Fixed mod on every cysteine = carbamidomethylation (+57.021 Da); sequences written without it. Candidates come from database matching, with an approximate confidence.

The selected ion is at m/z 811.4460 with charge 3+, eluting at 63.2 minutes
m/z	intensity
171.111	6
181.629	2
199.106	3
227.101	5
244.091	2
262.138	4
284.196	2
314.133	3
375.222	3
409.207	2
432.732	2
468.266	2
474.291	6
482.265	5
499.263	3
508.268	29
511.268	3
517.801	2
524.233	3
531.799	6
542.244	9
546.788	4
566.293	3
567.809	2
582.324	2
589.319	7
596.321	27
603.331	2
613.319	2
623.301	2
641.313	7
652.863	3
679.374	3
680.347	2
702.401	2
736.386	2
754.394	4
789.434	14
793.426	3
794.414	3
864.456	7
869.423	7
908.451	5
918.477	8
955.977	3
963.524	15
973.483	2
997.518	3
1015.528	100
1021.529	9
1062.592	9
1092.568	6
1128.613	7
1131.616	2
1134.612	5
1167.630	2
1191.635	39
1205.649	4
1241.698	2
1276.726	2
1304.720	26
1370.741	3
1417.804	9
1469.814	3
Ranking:
* VALNDITHVVELLPESIDVLDK | 0.99
PTMs: none; Formula: C109H182N26O36; Calculated mass: 2431.3210 Da; Source protein: V-type proton ATPase subunit H (VMA13, P41807); Location: 422-443; Cleavage: one end was not made by the enzyme; Residues the ladder does not order: V1-A2, N4-H8, D21-K22
What each peak is:
171.111	6	b2
181.629	2	?
199.106	3	PE-CO internal
227.101	5	PE internal
244.091	2	?
262.138	4	y2
284.196	2	b3
314.133	3	PES internal
375.222	3	y3
409.207	2	?
432.732	2	b8^2
468.266	2	?
474.291	6	y4
482.265	5	b9^2
499.263	3	y9-H2O^2
508.268	29	y9^2
511.268	3	?
517.801	2	?
524.233	3	?
531.799	6	b10^2
542.244	9	PESID internal
546.788	4	?
566.293	3	?
567.809	2	?
582.324	2	?
589.319	7	y5
596.321	27	b11^2
603.331	2	?
613.319	2	?
623.301	2	?
641.313	7	PESIDV internal
652.863	3	b12^2
679.374	3	?
680.347	2	?
702.401	2	y6
736.386	2	?
754.394	4	?
789.434	14	y7
793.426	3	?
794.414	3	?
864.456	7	b8
869.423	7	?
908.451	5	?
918.477	8	y8
955.977	3	?
963.524	15	b9
973.483	2	?
997.518	3	y9-H2O
1015.528	100	y9
1021.529	9	?
1062.592	9	b10
1092.568	6	?
1128.613	7	y10
1131.616	2	y20^2
1134.612	5	b21-H2O^2
1167.630	2	?
1191.635	39	b11
1205.649	4	?
1241.698	2	y11
1276.726	2	a12
1304.720	26	b12
1370.741	3	y12
1417.804	9	b13
1469.814	3	y13

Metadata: Material from Saccharomyces cerevisiae was analysed. Recorded for this sample: strain: BY4741; material: isolated vacuoles; genotype: vps35 deletion; time: stationary phase. Digestion protease: trypsin. The peptide ions were fragmented by HCD; the mass spectrometer was Orbitrap Eclipse.